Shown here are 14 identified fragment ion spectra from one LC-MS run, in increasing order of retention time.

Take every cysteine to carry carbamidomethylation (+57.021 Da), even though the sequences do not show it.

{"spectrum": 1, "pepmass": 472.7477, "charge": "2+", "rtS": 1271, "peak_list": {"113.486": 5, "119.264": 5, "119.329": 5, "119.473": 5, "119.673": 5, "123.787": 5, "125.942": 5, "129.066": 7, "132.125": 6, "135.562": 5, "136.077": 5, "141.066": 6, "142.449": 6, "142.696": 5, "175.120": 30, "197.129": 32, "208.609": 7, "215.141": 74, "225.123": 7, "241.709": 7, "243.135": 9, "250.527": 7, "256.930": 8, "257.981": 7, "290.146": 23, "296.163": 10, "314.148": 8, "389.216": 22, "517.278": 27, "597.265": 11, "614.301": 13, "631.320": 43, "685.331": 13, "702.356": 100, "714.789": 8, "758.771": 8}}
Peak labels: 175.12 is y1, 290.15 is y2, 389.22 is y3, 517.28 is y4, 631.32 is y5, 702.36 is y6, 243.14 is b2, 685.33 is y6-NH3, 225.12 is b2-H2O, 296.16 is b3-H2O, 215.14 is a2, 314.15 is int. ANQ
Possible identities:
1) EIANQVDR	secure
Mods: none | Intensity explained: 66% | Bond coverage: 6 of 7 | Measured neutral mass: 943.481 Da

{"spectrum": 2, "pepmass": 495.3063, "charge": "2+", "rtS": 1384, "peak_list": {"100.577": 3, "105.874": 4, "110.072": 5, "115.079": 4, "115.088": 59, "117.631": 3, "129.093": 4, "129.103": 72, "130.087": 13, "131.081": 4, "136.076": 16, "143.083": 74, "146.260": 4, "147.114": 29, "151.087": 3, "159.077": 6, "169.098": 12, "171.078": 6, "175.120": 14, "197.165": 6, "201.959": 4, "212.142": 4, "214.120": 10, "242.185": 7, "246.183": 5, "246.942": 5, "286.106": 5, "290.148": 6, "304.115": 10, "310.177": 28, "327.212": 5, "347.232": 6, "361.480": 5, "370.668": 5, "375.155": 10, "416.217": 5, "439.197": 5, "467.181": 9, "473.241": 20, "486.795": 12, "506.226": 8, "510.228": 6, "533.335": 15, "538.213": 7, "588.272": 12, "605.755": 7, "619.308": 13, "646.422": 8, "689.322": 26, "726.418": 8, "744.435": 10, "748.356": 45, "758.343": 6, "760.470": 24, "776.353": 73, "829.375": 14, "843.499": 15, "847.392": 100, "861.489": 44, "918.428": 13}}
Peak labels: 147.11 is y1, 246.18 is y2, 347.23 is y3, 533.34 is y5, 646.42 is y6, 760.47 is y7, 744.44 is b7, 843.50 is b8, 129.10 is y1-H2O, 130.09 is y1-NH3, 212.14 is b2-H2O, 726.42 is b7-H2O, 486.80 is parent-NH3^2+, 416.22 is int. TNIS
Possible identities:
1) KTNISVTVK	secure
Mods: none | Intensity explained: 24% | Bond coverage: 6 of 8 | Measured neutral mass: 988.598 Da
Probably mixed in: AAASTDYYK (2+, m/z 495.24): 143.08 is b2, 214.12 is b3, 310.18 is y2, 473.24 is y3, 588.27 is y4, 689.32 is y5, 776.35 is y6, 847.39 is y7, 918.43 is y8

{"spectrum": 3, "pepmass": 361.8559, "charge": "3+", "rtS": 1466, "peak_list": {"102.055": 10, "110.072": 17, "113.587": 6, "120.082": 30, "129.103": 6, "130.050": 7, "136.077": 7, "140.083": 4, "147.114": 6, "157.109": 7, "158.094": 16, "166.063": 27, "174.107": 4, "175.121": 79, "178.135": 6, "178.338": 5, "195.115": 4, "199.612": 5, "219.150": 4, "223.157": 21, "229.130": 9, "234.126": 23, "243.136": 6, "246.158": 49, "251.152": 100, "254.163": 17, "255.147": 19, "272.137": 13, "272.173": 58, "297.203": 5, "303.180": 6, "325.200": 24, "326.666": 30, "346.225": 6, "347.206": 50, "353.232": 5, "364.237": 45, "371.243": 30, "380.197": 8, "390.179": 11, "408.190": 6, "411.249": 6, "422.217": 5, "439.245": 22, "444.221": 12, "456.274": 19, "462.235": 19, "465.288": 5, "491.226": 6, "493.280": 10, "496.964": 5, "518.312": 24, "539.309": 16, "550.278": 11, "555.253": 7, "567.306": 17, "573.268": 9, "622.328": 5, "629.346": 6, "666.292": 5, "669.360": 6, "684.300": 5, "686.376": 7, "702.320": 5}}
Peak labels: 175.12 is y1, 246.16 is y2, 347.21 is y3, 174.11 is y3^2+, 462.24 is y4, 251.15 is b2, 364.24 is b3, 493.28 is b4, 622.33 is b5, 157.11 is y1-H2O, 158.09 is y1-NH3, 229.13 is y2-NH3, 444.22 is y4-H2O, 573.27 is y5-H2O, 346.23 is b3-H2O, 223.16 is a2, 465.29 is a4, 243.14 is int. LE, 380.20 is int. HLE, 102.06 is immonium E, 110.07 is immonium H
Possible identities:
1) IHLEEDTAR	secure
Mods: none | Intensity explained: 48% | Bond coverage: 7 of 8 | Measured neutral mass: 1082.546 Da

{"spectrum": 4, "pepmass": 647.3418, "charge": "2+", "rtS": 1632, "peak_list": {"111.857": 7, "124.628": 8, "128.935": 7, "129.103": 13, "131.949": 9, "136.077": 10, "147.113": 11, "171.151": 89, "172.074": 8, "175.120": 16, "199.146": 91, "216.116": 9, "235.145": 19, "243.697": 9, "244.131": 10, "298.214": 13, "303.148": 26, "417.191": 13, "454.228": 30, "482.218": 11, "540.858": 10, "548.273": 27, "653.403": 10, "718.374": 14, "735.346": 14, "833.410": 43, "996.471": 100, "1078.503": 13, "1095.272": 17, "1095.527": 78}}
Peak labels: 147.11 is y1, 718.37 is y6, 833.41 is y7, 996.47 is y8, 1095.53 is y9, 548.27 is y9^2+, 199.15 is b2, 298.21 is b3, 129.10 is y1-H2O, 244.13 is y2-H2O, 1078.50 is y9-NH3, 171.15 is a2, 136.08 is immonium Y
Possible identities:
1) VVVYDNDKVDK	secure
Mods: none | Intensity explained: 69% | Bond coverage: 5 of 10 | Measured neutral mass: 1292.669 Da

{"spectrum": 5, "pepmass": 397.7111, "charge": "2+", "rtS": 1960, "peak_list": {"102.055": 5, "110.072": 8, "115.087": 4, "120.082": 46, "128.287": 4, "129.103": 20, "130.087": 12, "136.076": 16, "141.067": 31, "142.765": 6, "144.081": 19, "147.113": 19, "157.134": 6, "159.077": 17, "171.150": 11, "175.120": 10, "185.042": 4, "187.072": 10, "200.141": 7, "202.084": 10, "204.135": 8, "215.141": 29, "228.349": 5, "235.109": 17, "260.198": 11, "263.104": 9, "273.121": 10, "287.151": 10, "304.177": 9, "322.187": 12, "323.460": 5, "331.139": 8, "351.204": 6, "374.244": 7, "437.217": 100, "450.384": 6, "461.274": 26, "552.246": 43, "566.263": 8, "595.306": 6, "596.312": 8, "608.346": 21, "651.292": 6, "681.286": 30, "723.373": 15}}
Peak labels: 147.11 is y1, 260.20 is y2, 374.24 is y3, 461.27 is y4, 608.35 is y5, 723.37 is y6, 187.07 is b2, 129.10 is y1-H2O, 130.09 is y1-NH3, 159.08 is a2, 120.08 is immonium F
Possible identities:
1) ADFSNIK	secure
Mods: none | Intensity explained: 30% | Bond coverage: 6 of 6 | Measured neutral mass: 793.408 Da

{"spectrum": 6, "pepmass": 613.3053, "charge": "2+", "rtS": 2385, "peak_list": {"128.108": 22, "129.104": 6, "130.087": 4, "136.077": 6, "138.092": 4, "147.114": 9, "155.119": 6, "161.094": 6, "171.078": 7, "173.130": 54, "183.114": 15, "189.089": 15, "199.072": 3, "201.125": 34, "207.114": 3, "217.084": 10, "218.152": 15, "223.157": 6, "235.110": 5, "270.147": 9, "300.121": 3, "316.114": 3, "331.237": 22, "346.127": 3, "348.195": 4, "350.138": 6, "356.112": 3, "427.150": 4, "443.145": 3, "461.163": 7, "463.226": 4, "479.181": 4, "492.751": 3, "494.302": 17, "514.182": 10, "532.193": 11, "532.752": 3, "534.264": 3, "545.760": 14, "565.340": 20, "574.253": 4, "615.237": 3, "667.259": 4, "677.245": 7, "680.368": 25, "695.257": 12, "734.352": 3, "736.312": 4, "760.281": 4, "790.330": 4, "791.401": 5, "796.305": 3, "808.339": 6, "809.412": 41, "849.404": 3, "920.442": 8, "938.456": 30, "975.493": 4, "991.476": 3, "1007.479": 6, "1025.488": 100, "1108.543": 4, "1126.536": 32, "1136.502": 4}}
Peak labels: 147.11 is y1, 218.15 is y2, 331.24 is y3, 494.30 is y4, 565.34 is y5, 680.37 is y6, 809.41 is y7, 938.46 is y8, 1025.49 is y9, 1126.54 is y10, 201.13 is b2, 129.10 is y1-H2O, 130.09 is y1-NH3, 791.40 is y7-H2O, 920.44 is y8-H2O, 1007.48 is y9-H2O, 183.11 is b2-H2O, 270.15 is b3-H2O, 173.13 is a2, 161.09 is int. TS-CO, 171.08 is int. TS-H2O, 189.09 is int. TS, 199.07 is int. SE-H2O, 207.11 is int. AY-CO, 217.08 is int. SE, 235.11 is int. AY, 316.11 is int. EDA, 346.13 is int. SEE, 348.20 is int. AYL, 350.14 is int. DAY, 463.23 is int. DAYL, 479.18 is int. EDAY, 136.08 is immonium Y
Possible identities:
1) VTSEEDAYLAK	secure
Mods: none | Intensity explained: 76% | Bond coverage: 10 of 10 | Measured neutral mass: 1224.596 Da

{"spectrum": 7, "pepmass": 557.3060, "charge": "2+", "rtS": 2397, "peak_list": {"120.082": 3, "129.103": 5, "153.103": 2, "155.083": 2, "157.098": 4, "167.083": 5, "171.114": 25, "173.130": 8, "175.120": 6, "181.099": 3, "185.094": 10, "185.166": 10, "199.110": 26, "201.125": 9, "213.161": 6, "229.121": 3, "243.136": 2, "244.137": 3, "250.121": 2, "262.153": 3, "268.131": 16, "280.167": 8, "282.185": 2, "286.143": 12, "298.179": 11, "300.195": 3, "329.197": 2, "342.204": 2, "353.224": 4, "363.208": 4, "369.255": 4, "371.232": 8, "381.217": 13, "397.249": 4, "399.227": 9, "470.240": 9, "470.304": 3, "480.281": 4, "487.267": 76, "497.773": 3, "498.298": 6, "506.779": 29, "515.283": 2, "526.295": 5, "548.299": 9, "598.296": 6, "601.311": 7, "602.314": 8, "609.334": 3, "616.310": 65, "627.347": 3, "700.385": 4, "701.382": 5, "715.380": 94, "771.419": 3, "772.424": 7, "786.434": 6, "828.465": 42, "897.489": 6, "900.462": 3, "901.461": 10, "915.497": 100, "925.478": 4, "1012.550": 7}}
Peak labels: 175.12 is y1, 262.15 is y2, 487.27 is y4, 616.31 is y5, 715.38 is y6, 828.47 is y7, 915.50 is y8, 1012.55 is y9, 506.78 is y9^2+, 199.11 is b2, 286.14 is b3, 399.23 is b4, 498.30 is b5, 627.35 is b6, 470.24 is y4-NH3, 598.30 is y5-H2O, 897.49 is y8-H2O, 497.77 is y9-H2O^2+, 181.10 is b2-H2O, 268.13 is b3-H2O, 381.22 is b4-H2O, 480.28 is b5-H2O, 609.33 is b6-H2O, 171.11 is a2, 371.23 is a4, 470.30 is a5, 548.30 is parent-H2O^2+, 157.10 is int. PS-CO, 167.08 is int. PS-H2O, 173.13 is int. SL-CO, 185.09 is int. PS, 201.13 is int. SL, 229.12 is int. VE, 280.17 is int. PSL-H2O, 282.19 is int. SLV-H2O, 298.18 is int. PSL, 300.20 is int. SLV, 397.25 is int. PSLV, 526.30 is int. PSLVE
Possible identities:
1) TPSLVEPQSR	secure
Mods: none | Intensity explained: 86% | Bond coverage: 8 of 9 | Measured neutral mass: 1112.597 Da
Probably mixed in: VLEAVSANPGR (2+, m/z 556.81): 213.16 is b2, 329.20 is y3, 342.20 is b3, 601.31 is y6, 700.39 is y7, 771.42 is y8, 900.46 is y9

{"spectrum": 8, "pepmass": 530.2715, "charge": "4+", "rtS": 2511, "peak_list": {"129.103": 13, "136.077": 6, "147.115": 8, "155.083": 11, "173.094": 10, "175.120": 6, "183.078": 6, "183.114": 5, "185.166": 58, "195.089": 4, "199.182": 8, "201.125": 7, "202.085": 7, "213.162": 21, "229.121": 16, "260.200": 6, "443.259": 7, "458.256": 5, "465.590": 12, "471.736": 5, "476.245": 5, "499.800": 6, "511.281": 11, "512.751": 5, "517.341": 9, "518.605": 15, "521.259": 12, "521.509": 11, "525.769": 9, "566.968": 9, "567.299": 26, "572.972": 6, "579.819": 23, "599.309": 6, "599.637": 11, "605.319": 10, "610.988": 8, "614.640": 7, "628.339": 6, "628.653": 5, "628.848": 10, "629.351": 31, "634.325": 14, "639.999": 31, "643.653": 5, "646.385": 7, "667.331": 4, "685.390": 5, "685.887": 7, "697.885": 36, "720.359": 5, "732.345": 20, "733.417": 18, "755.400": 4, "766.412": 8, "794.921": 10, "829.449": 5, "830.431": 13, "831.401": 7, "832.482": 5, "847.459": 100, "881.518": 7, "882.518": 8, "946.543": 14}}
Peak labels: 175.12 is y1, 458.26 is y3, 443.26 is y7^2+, 499.80 is y8^2+, 579.82 is y9^2+, 629.35 is y10^2+, 697.89 is y11^2+, 465.59 is y11^3+, 766.41 is y12^2+, 511.28 is y12^3+, 794.92 is y13^2+, 572.97 is y14^3+, 610.99 is y15^3+, 640.00 is y16^3+, 755.40 is y6-NH3, 183.08 is b2-H2O, 173.09 is a2, 525.77 is parent-H2O^4+
Possible identities:
1) EASNQGHHVCILTGRPWR	secure
Mods: only the fixed ones | Intensity explained: 29% | Bond coverage: 12 of 17 | Measured neutral mass: 2117.057 Da

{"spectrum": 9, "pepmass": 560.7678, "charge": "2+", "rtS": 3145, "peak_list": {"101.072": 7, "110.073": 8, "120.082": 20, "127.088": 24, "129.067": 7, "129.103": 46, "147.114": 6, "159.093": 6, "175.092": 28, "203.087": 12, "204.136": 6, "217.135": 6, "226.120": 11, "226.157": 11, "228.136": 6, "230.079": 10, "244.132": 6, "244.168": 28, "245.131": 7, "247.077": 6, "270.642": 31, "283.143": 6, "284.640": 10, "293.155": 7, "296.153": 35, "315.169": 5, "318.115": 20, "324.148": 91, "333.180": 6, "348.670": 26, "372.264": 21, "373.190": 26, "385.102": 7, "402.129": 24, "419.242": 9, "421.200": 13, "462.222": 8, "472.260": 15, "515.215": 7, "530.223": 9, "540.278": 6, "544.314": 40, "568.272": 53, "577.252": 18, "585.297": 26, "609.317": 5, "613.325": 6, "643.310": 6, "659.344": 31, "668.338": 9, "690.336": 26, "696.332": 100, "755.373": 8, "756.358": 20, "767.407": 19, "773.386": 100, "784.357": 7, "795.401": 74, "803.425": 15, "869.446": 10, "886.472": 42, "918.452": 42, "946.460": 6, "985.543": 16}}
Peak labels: 147.11 is y1, 204.14 is y2, 333.18 is y3, 462.22 is y4, 577.25 is y5, 690.34 is y6, 803.43 is y7, 918.45 is y8, 203.09 is b2, 318.12 is b3, 129.10 is y1-H2O, 315.17 is y3-H2O, 175.09 is a2
Possible identities:
1) AMDLLDEEGK	probable
Mods: none | Intensity explained: 18% | Bond coverage: 8 of 9 | Measured neutral mass: 1119.521 Da

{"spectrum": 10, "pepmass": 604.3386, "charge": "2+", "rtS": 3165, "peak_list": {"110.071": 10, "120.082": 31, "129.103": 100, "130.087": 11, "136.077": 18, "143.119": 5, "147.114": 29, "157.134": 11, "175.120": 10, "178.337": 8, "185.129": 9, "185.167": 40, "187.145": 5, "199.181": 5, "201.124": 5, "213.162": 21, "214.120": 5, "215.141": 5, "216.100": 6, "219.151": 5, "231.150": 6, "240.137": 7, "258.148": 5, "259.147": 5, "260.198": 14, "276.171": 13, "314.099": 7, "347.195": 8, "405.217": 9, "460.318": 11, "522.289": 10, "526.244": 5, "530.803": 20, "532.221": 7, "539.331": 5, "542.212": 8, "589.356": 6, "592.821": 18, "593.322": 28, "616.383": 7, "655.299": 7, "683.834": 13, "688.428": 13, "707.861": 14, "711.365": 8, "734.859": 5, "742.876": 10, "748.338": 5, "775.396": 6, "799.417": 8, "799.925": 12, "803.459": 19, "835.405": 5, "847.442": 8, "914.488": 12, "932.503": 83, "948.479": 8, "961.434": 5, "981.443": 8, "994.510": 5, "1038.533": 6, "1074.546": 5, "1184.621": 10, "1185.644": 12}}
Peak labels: 147.11 is y1, 260.20 is y2, 460.32 is y4, 589.36 is y5, 688.43 is y6, 803.46 is y7, 932.50 is y8, 530.80 is y9^2+, 276.17 is b2, 405.22 is b3, 835.41 is b7, 948.48 is b8, 129.10 is y1-H2O, 130.09 is y1-NH3, 914.49 is y8-H2O, 522.29 is y9-NH3^2+, 259.15 is b2-NH3, 120.08 is immonium F
Possible identities:
1) FKEDVESILK	secure
Mods: none | Intensity explained: 48% | Bond coverage: 9 of 9 | Measured neutral mass: 1206.663 Da

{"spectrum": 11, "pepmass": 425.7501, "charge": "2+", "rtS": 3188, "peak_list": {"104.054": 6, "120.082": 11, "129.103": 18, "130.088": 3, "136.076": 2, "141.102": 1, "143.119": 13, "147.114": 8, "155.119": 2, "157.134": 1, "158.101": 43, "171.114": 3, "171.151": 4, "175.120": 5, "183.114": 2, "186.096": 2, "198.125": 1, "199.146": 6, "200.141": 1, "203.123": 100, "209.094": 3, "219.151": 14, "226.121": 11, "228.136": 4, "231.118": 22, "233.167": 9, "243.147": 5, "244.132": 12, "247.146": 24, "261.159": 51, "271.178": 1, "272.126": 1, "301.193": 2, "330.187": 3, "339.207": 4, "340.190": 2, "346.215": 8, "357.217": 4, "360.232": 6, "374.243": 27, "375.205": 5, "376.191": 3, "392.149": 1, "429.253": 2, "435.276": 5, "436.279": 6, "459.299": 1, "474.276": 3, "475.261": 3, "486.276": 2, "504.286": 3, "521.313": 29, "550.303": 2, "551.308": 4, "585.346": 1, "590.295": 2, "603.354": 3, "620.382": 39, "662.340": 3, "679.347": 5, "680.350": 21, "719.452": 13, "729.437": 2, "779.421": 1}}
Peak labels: 147.11 is y1, 261.16 is y2, 374.24 is y3, 521.31 is y4, 620.38 is y5, 719.45 is y6, 360.23 is y6^2+, 231.12 is b2, 330.19 is b3, 129.10 is y1-H2O, 130.09 is y1-NH3, 243.15 is y2-H2O, 244.13 is y2-NH3, 357.22 is y3-NH3, 504.29 is y4-NH3, 603.35 is y5-NH3, 203.12 is a2, 171.15 is int. VV-CO, 199.15 is int. VV, 200.14 is int. LN-CO, 219.15 is int. VF-CO, 228.14 is int. LN, 247.15 is int. VF, 346.22 is int. VVF, 375.21 is int. FLN, 459.30 is int. VVFL, 474.28 is int. VFLN, 104.05 is immonium M, 120.08 is immonium F
Possible identities:
1) MVVFLNK	secure
Mods: none | Intensity explained: 72% | Bond coverage: 6 of 6 | Measured neutral mass: 849.486 Da

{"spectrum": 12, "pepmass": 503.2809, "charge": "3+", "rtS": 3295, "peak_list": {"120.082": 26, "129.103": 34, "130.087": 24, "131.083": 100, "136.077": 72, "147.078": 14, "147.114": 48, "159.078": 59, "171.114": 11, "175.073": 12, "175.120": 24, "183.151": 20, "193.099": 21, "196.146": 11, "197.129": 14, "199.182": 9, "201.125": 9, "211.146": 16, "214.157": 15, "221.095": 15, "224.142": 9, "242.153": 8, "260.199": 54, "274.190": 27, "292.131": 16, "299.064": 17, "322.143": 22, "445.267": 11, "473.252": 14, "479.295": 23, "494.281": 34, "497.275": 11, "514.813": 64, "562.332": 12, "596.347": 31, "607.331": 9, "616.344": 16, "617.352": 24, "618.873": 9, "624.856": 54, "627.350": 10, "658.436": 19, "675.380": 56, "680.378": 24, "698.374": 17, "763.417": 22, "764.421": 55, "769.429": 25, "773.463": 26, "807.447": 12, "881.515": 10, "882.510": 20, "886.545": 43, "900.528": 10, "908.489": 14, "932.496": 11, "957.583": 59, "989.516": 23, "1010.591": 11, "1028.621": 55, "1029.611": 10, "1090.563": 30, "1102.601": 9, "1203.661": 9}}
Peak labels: 147.11 is y1, 260.20 is y2, 658.44 is y5, 773.46 is y6, 886.55 is y7, 957.58 is y8, 479.30 is y8^2+, 1028.62 is y9, 514.81 is y9^2+, 596.35 is y10^2+, 624.86 is y11^2+, 675.38 is y12^2+, 159.08 is b2, 129.10 is y1-H2O, 130.09 is y1-NH3, 616.34 is y11-NH3^2+, 131.08 is a2, 497.28 is parent-H2O^3+, 193.10 is int. GY-CO, 221.10 is int. GY, 292.13 is int. GYA, 322.14 is int. TGY, 136.08 is immonium Y
Possible identities:
1) SATGYAAIDRLELK	secure
Mods: none | Intensity explained: 58% | Bond coverage: 10 of 13 | Measured neutral mass: 1506.821 Da

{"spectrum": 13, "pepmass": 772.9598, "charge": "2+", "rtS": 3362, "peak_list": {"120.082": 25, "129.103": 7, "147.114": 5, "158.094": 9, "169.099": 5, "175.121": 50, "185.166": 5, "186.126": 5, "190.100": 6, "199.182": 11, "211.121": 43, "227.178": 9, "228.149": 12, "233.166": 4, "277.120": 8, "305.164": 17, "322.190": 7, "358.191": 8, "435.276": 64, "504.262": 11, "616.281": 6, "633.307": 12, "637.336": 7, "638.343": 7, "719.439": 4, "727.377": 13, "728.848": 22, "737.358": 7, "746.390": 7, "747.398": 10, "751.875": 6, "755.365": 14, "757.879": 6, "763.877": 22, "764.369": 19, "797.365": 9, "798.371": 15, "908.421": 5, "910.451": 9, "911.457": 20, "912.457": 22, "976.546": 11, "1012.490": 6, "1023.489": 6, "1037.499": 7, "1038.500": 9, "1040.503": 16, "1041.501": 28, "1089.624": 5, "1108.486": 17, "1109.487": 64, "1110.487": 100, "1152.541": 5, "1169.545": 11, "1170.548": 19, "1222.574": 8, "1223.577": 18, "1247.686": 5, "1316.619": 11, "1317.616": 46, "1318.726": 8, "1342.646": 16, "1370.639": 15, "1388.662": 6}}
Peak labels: 147.11 is y1, 719.44 is y7, 976.55 is y9, 1089.62 is y10, 1247.69 is y12, 1318.73 is y13, 227.18 is b2, 129.10 is y1-H2O, 199.18 is a2
Possible identities:
1) ILAGTIEQTSGTILK	probable
Mods: none | Intensity explained: 7% | Bond coverage: 6 of 14 | Measured neutral mass: 1543.905 Da
Probably mixed in: ARFEELCSDLFR (2+, m/z 771.88): 175.12 is y1, 228.15 is b2, 322.19 is y2, 435.28 is y3, 504.26 is b4, 633.31 is b5, 637.34 is y5, 746.39 is b6, 797.37 is y6, 910.45 is y7, 1108.49 is b9

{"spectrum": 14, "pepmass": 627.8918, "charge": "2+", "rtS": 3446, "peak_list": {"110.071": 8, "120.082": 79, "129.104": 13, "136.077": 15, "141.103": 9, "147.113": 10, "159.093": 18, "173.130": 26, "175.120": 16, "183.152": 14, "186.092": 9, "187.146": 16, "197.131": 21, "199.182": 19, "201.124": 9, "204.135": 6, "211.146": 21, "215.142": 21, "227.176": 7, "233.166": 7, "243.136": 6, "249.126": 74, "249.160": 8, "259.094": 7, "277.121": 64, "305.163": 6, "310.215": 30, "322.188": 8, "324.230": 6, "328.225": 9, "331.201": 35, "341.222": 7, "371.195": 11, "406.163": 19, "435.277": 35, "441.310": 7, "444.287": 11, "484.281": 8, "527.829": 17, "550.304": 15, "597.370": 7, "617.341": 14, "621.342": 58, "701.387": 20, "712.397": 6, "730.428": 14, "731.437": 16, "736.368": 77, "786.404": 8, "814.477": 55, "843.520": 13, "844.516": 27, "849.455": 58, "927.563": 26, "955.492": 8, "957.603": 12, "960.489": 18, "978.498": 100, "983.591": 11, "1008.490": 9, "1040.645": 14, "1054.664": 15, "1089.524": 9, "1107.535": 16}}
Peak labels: 147.11 is y1, 331.20 is y3, 444.29 is y4, 701.39 is y6, 814.48 is y7, 927.56 is y8, 1040.65 is y9, 215.14 is b2, 328.23 is b3, 441.31 is b4, 129.10 is y1-H2O, 197.13 is b2-H2O, 310.22 is b3-H2O, 187.15 is a2, 371.20 is int. LEQ, 484.28 is int. ILEQ
Possible identities:
1) LTLILEQLPSK	secure
Mods: none | Intensity explained: 23% | Bond coverage: 7 of 10 | Measured neutral mass: 1253.769 Da

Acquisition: The digestion used trypsin. Fragmentation: HCD; instrument: Orbitrap Fusion Lumos.